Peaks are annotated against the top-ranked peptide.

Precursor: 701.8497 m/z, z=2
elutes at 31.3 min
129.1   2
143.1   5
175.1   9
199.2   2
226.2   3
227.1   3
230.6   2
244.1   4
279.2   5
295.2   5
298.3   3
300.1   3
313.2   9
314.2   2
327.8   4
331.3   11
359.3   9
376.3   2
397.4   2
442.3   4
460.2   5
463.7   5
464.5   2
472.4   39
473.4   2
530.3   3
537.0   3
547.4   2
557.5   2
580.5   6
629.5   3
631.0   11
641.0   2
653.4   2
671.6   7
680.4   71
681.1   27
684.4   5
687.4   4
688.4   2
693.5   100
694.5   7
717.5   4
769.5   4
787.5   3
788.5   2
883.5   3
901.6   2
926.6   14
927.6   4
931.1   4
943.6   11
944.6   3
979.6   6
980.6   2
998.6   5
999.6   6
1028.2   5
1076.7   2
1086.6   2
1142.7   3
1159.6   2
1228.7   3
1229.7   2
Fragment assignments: 143.1 is b1; 175.1 is y1; 226.2 is b2-H2O; 244.1 is b2; 313.2 is b3-H2O or y2-H2O; 331.3 is y2 or b3; 359.3 is y6++; 472.4 is y8++; 530.3 is y4-NH3; 547.4 is y4; 580.5 is y10++; 629.5 is y5-NH3; 631.0 is y11++; 717.5 is y6; 926.6 is y8-NH3; 927.6 is y8-NH3 13C; 943.6 is y8; 944.6 is y8 13C; 1159.6 is y10; 1228.7 is b11; 1229.7 is b11 13C
Candidate: [Carbamyl]-VTSEPEAVSERR (prob. 90%)
PTMs: carbamylation on the N-terminus
Calculated monoisotopic mass: 1401.6848 Da
Bond coverage: 6 of 11
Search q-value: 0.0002
Neutral mass: 1401.685 Da

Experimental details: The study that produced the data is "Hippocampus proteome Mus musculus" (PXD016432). The analysed material came from Mus musculus. Protease used: trypsin. Fragmentation: HCD; instrument: Orbitrap Fusion ETD. Expect fragment mass errors of up to 0.5 m/z.